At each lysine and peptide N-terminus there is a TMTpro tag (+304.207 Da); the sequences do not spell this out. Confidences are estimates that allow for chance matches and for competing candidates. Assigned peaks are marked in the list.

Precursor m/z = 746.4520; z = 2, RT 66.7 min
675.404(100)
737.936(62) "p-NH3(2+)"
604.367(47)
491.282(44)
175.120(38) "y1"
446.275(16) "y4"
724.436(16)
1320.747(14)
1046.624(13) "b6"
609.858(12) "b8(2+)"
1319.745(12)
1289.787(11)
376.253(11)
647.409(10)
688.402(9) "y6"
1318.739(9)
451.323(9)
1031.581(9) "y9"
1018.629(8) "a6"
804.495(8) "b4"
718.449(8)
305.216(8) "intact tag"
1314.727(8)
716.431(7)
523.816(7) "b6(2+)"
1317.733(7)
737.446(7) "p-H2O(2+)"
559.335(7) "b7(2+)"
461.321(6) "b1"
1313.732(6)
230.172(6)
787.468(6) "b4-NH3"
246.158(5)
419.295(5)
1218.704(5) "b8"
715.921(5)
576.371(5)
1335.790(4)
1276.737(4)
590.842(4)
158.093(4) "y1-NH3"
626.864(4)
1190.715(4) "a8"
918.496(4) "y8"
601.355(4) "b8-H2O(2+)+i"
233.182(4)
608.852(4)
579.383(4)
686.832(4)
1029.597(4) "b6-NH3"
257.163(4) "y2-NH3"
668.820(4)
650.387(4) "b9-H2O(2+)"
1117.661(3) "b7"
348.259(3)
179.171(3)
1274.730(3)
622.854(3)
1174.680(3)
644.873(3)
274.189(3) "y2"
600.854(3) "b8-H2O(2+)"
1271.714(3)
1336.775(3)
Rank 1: RLTELEATVR, almost certain
Modifications: only the fixed ones | Elemental formula: C58[13C]7H115N17[15N]2O20 | Theoretical neutral mass: 1490.8741 Da | Bond coverage: 7 of 9 | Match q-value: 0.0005 | Protein match: Dynactin subunit 2 (Dctn2, Q99KJ8) | Location: 231-240 | Precursor neutral mass: 1490.889 Da | Order not fixed by the main ion series: T3-E4, L5-E6

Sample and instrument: Material from Mus musculus was analysed. Conditions of this sample: run type: fraction series; material: cerebellum; fraction: 64. enzyme=trypsin. The instrument in this experiment was Orbitrap Exploris 480; ions were fragmented by HCD.